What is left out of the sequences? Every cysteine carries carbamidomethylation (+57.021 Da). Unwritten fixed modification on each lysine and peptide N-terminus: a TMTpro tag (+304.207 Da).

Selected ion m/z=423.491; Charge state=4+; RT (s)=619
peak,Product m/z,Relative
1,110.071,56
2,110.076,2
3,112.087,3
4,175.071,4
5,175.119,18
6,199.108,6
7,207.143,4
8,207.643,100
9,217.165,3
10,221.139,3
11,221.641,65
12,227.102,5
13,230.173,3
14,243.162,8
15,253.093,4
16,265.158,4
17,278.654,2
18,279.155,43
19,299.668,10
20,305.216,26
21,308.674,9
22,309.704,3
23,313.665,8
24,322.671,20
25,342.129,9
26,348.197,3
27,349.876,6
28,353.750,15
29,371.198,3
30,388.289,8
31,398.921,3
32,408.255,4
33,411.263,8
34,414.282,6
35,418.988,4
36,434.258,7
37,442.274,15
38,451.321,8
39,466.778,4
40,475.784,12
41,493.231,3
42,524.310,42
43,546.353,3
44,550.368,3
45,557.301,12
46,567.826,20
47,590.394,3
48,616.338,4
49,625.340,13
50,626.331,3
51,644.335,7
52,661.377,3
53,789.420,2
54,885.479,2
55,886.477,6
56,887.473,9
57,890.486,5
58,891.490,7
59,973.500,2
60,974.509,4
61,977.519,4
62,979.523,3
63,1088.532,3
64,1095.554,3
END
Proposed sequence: HDSPEDVKR
Certainty: 99%
Chemical formula: C60[13C]14H121N17[15N]4O23 | Bond coverage: 7 of 8 | Source protein: Stress-induced-phosphoprotein 1 (STIP1, P31948) | Observed mass: 1689.935 Da
Ion assignments: 110.07: imm(H), 112.09: imm(R-NH3), 175.12: y1, 199.11: int(PE-CO), 221.64: b1++, 227.10: int(PE), 279.16: b2++, 305.22: tag ion, 313.67: b3-H2O++, 322.67: b3++, 342.13: int(PED), 349.88: y6+++, 353.75: y3++, 371.20: b4++, 411.26: y4++, 414.28: a1, 418.99: precursor-H2O++++, 442.27: b1, 466.78: y5-H2O++, 475.78: y5++, 493.23: b6++, 524.31: y6++, 557.30: b2, 567.83: y7++, 590.39: y2-NH3, 616.34: a3, 625.34: y8++, 644.34: b3

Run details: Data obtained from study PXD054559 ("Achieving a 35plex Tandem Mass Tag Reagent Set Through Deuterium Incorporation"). This one is from Homo sapiens. Experimental condition: material: cells. Protein digestion was performed with trypsin. Fragmentation used: HCD.